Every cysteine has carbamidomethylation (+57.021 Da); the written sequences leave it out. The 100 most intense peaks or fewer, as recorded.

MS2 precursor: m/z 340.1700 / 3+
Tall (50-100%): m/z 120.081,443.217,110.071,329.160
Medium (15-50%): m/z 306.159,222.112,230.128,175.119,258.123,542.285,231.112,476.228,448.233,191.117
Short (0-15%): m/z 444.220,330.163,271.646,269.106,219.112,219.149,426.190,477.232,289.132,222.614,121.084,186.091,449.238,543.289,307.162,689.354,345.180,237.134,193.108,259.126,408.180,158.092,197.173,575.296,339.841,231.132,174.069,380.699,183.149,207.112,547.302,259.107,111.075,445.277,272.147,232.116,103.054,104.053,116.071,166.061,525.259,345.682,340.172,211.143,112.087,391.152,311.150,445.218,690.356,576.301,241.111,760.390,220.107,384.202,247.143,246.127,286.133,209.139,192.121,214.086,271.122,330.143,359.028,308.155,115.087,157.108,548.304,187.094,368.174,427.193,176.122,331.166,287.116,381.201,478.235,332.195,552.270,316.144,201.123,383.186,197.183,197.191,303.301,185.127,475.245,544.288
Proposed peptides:
* [-17.0265]-QFAFVHMR (0.99)
Mods: cyclisation to pyroglutamate on the N-terminus; Elemental formula: C48H67N13O10S; Theoretical neutral mass: 1017.4855 Da; Matched intensity: 67%; From protein: RNA-binding protein 14 (RBM14, Q96PK6); Species: Homo sapiens; Residues whose order the peaks leave open: Q1-F2
Interpreted peaks:
- 104.053: Imm-M
- 110.071: Imm-H
- 111.075: Imm-H+i
- 112.087: Imm-R-NH3
- 120.081: Imm-F
- 121.084: Imm-F+i
- 157.108: y1-H2O
- 158.092: y1-NH3
- 175.119: y1
- 176.122: y1+i
- 191.117: internal-FA-CO
- 192.121: internal-FA-CO+i
- 209.139: internal-VH-CO
- 219.112: internal-FA
- 219.149: internal-FV-CO
- 222.112: y3^2
- 222.614: y3^2+i
- 231.112: a2
- 232.116: a2+i
- 237.134: internal-VH
- 241.111: internal-HM-CO
- 247.143: internal-FV
- 259.107: b2
- 269.106: internal-HM
- 271.646: y4^2
- 272.147: y4^2+i
- 289.132: y2-NH3
- 306.159: y2
- 307.162: y2+i
- 330.143: b3
- 345.180: y5^2
- 345.682: y5^2+i
- 368.174: internal-VHM
- 380.699: y6^2
- 381.201: y6^2+i
- 384.202: internal-FVH
- 426.190: y3-NH3
- 427.193: y3-NH3+i
- 443.217: y3
- 444.220: y3+i
- 525.259: y4-NH3
- 542.285: y4
- 543.289: y4+i
- 544.288: y4+2i
- 689.354: y5
- 690.356: y5+i
- 760.390: y6

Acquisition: The specimen is from Homo sapiens. Recorded for this sample: strain: HEK293; material: cells; extract: total proteome; method: SILAC labelling; fraction: 05. Enzyme used for proteolysis: trypsin. Peptide fragmentation: HCD.